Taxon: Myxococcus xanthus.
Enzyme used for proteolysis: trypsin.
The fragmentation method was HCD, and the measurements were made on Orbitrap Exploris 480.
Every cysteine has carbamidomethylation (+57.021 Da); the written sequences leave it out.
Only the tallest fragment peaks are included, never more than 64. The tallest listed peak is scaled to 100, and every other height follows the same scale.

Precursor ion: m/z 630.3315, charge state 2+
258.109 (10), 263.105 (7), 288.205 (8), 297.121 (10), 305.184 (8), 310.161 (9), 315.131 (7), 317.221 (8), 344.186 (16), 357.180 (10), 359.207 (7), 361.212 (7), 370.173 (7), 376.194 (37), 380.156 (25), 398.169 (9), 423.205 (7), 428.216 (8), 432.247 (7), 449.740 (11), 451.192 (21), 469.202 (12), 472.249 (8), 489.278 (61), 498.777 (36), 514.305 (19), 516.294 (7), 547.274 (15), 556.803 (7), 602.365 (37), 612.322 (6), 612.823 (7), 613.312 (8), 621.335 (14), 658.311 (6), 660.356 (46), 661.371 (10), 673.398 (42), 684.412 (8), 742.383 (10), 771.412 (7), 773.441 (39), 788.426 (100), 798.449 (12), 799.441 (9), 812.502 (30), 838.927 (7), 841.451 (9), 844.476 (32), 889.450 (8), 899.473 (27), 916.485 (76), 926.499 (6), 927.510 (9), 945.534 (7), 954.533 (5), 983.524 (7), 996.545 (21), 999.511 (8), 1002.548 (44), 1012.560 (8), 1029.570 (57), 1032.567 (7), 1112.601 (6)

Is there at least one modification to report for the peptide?
No, nothing to report.

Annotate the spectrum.
y3 = 376.194, y4 = 489.278, y5 = 602.365, y6 = 673.398, y7 = 788.426, y8 = 916.485, y9 = 1029.570, b3 = 344.186, b6 = 658.311, y8-18^2 = 449.740, prec-18^2 = 621.335, int. LQD = 357.180, int. LQDA = 428.216

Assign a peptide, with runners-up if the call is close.
TELQDAILSNR - 99%
Further peaks fit a co-eluting peptide: EQGTAILDDVAK, charge 2, m/z 630.33; its peaks: b2 = 258.109, b3 = 315.131, y3 = 317.221, y4 = 432.247, y5 = 547.274, y6 = 660.356, y7 = 773.441, y8 = 844.476, y10 = 1002.548